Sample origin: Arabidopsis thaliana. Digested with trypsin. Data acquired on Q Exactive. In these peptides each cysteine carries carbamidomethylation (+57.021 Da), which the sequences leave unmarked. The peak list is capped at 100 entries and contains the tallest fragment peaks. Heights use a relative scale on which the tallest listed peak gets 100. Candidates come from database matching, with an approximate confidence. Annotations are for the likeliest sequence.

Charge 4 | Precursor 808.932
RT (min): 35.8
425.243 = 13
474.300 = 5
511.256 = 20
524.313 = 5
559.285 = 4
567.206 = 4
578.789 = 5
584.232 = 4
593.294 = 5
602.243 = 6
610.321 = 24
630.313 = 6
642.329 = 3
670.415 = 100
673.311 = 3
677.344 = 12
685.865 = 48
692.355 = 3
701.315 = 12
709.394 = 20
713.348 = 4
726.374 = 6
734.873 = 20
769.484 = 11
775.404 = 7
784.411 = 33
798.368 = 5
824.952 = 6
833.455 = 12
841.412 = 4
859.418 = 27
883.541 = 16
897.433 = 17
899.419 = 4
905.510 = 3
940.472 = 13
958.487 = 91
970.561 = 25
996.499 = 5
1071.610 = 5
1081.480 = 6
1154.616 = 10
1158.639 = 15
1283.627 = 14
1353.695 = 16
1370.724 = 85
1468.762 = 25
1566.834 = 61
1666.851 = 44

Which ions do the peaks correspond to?
474.300: y4, 670.415: y6 +PV, 769.484: y7 +V, 883.541: y8 +N, 970.561: y9 +S, 1071.610: y10 +T, 1158.639: y11 +S, 1370.724: y13 +PD, 685.865: y13²⁺, 1566.834: y15 +PV, 833.455: y16²⁺ +V, 630.313: b6, 859.418: b8 +TQ, 958.487: b9 +V, 1154.616: b11 +PV, 642.329: b12²⁺ +E, 734.873: b14²⁺ +AN, 784.411: b15²⁺ +V, 1666.851: b16 +V, 1353.695: y13-NH3, 677.344: y13-NH3²⁺, 824.952: y16-NH3²⁺, 713.348: b7-H2O, 841.412: b8-H2O, 940.472: b9-H2O, 775.404: b15-H2O²⁺, 425.243: int(VPVE), 511.256: int(PVEAN), 524.313: int(PVVEV), 602.243: int(PDSTSN), 610.321: int(PVEANV)

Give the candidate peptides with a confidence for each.
- SKEVDATQVPVEANVVPVPDSTSNVPVVEVK: near certain